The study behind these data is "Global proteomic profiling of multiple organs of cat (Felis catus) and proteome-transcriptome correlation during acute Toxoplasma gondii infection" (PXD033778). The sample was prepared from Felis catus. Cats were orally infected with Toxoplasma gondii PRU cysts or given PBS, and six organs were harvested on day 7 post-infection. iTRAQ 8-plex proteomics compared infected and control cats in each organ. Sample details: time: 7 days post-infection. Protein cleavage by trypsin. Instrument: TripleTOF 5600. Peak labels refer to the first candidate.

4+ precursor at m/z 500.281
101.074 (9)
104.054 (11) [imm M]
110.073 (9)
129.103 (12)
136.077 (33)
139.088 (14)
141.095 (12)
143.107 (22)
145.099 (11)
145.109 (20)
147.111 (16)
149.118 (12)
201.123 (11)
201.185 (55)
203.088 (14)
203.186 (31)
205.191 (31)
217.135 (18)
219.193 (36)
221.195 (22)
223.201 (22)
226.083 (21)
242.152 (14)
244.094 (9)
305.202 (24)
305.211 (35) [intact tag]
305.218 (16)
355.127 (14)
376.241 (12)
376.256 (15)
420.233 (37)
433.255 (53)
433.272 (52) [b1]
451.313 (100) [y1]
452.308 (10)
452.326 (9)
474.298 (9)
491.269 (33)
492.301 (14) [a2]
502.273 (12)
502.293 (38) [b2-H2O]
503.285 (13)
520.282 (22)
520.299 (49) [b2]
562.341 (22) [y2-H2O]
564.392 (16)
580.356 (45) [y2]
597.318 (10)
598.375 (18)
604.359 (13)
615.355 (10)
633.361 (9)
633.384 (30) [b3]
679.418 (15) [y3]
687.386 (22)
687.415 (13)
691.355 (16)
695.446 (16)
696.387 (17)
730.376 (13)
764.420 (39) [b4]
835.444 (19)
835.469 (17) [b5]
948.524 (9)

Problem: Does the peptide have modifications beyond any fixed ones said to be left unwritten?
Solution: Yes, this peptide carries an iTRAQ 8-plex tag on the N-terminus and an iTRAQ 8-plex tag on K12.

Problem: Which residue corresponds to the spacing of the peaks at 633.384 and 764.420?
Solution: The interval measures 131.036 and matches methionine (M), residue mass 131.040.

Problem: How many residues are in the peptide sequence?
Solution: It has 12 residues.

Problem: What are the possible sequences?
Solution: (+304.21)-QSIMAIQNEVEK(+304.21)
Assignment confidence: 99%
Could also be: none in contention

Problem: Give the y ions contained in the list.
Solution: y1, y2 and y3.

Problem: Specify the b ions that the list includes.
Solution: b1, b2, b3, b4 and b5.

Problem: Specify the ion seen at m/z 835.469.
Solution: m/z 835.469 represents b5, namely the first 5 residues (QSIMA), charge 1+.

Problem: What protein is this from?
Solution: Actinin alpha 2 (ACTN2, A0ABI7XGL5), residues 573 to 584.